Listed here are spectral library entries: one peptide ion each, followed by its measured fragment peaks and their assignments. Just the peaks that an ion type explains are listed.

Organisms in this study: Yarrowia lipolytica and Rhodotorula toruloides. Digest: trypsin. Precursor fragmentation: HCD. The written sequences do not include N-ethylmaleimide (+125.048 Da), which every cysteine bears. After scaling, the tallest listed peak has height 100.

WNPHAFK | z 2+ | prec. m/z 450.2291
```text
110.070  15 imm(H)
120.080  7 imm(F)
129.101  37 y1-H2O
130.086  9 y1-NH3
147.112  18 y1
159.091  91 imm(W)
284.102  57 b2-NH3
300.169  8 y5^2
301.128  12 b2
306.156  9 internal PHA
365.217  19 y3
441.716  40 p-NH3^2
502.277  21 y4
589.251  7 b5-NH3
599.329  100 y5
713.371  15 y6
```
ID confidence: confident, 98%